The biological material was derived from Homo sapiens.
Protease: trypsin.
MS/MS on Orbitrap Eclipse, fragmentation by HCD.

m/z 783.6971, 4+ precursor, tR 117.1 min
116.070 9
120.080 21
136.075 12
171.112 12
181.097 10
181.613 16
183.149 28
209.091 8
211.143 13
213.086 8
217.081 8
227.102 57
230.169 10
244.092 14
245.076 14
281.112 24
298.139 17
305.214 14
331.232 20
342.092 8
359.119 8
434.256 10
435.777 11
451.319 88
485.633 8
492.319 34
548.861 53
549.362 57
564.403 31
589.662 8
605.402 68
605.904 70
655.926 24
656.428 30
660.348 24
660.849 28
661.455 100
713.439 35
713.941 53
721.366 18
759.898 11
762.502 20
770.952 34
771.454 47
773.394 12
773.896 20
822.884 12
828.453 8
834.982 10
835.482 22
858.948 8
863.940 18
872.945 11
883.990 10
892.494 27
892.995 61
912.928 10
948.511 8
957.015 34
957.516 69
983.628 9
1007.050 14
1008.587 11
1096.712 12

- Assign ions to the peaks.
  [(451.319, "y1"), (564.403, "y2"), (661.455, "y3"), (331.232, "y3(2+)"), (762.502, "y4"), (435.777, "b5(2+)"), (983.628, "b6"), (492.319, "b6(2+)"), (1096.712, "b7"), (548.861, "b7(2+)"), (605.402, "b8(2+)"), (655.926, "b9(2+)"), (713.439, "b10(2+)"), (770.952, "b11(2+)"), (834.982, "b12(2+)"), (892.494, "b13(2+)"), (957.015, "b14(2+)"), (883.990, "b13-NH3(2+)"), (948.511, "b14-NH3(2+)"), (359.119, "internal-DDQ"), (305.214, "cleaved tag"), (549.362, "b7(2+)+i"), (605.904, "b8(2+)+i"), (656.428, "b9(2+)+i"), (713.941, "b10(2+)+i"), (771.454, "b11(2+)+i"), (957.516, "b14(2+)+i")]

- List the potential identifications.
  #1 (tmtpro)-RPNVVLLLTDDQDEVLGGMTPLK(tmtpro)	very high, 99%

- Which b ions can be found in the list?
  b5, b6, b7, b8, b9, b10, b11, b12, b13 and b14.

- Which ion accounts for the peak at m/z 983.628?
  It is b6 at m/z 983.628: the first 6 residues (RPNVVL), charge 1+.

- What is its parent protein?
  N-acetylglucosamine-6-sulfatase (GNS, P15586), residues 46 to 68.

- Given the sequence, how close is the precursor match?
  +1.1 ppm, based on a calculated m/z of 783.6962.